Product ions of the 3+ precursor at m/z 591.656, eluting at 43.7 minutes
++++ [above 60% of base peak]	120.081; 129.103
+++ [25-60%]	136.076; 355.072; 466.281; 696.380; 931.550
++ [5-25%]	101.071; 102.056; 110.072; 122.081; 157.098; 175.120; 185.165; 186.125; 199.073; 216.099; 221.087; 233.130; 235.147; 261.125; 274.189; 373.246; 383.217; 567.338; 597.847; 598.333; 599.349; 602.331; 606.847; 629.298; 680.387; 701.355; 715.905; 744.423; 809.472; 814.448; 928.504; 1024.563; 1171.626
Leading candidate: GGKPYVFSQLEAIHAR
Probability correct: 0.90
PTMs: none; Explained intensity: 36%; Bond coverage: 7 of 15; Precursor neutral mass: 1771.946 Da
Marked peaks: imm(Q) at 101.071 | imm(E) at 102.056 | imm(H) at 110.072 | imm(F) at 120.081 | imm(Y) at 136.076 | y1 at 175.120 | y3 at 383.217 | y5 at 567.338 | b6 at 602.331 | y6 at 696.380 | y7 at 809.472 | y9 at 1024.563 | y10 at 1171.626

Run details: Species sampled: Saccharomyces cerevisiae. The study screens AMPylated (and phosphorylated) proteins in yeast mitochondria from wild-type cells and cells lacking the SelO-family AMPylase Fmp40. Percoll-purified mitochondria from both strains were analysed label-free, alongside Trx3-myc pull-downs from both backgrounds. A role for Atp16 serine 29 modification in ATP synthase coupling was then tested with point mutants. Sample conditions: material: mitochondria; genotype: wild type; method: Orbitrap Exploris 480, DDA positive mode. Digestion enzyme: trypsin. Precursor fragmentation: HCD.